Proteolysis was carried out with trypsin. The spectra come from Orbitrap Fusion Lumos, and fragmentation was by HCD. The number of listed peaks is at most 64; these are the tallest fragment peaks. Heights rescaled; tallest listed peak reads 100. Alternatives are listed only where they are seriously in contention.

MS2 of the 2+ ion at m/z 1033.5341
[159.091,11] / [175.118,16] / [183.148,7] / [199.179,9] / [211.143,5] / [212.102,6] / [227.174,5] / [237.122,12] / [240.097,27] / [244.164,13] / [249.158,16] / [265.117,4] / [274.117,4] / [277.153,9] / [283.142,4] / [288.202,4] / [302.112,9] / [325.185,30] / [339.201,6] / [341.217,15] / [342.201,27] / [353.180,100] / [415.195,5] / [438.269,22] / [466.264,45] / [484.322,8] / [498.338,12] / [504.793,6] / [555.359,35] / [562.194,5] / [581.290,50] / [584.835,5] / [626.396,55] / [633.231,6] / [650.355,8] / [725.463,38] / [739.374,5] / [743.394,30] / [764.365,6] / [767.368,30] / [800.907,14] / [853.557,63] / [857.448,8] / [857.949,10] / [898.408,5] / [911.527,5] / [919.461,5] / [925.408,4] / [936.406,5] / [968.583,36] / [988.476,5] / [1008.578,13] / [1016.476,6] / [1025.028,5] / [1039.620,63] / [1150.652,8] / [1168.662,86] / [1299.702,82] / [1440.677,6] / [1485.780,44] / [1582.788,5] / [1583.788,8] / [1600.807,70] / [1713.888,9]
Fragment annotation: 159.091 = W immonium, 175.118 = y1, 183.148 = internal PL-CO, 199.179 = internal LI-CO, 211.143 = internal PL, 212.102 = a2, 227.174 = internal LI, 240.097 = b2, 274.117 = internal DW-CO, 288.202 = y2, 302.112 = internal DW, 325.185 = a3, 339.201 = internal AGPL, 342.201 = internal LID, 353.180 = b3, 415.195 = internal IDW, 438.269 = a4, 466.264 = b4, 498.338 = y4, 555.359 = y5, 562.194 = internal DWME, 581.290 = b5, 584.835 = y11²⁺, 626.396 = y6, 650.355 = y12²⁺, 725.463 = y7, 739.374 = a6, 743.394 = y13²⁺, 767.368 = b6, 800.907 = y14²⁺, 853.557 = y8, 857.448 = y15²⁺, 857.949 = y15²⁺ iso1, 898.408 = b7, 968.583 = y9, 1025.028 = precursor-NH3²⁺, 1039.620 = y10, 1150.652 = y11-H2O, 1168.662 = y11, 1299.702 = y12, 1440.677 = b12, 1485.780 = y13, 1582.788 = y14-H2O, 1583.788 = y14-NH3, 1600.807 = y14, 1713.888 = y15
ID: [-17.0265]-QQLIDWMEADKVAGPLLR (secure)
Theoretical neutral mass: 2065.0666 Da
Intensity explained: 89%
Neutral mass: 2065.054 Da
Order taken from the database: Q1-Q2, P15-L16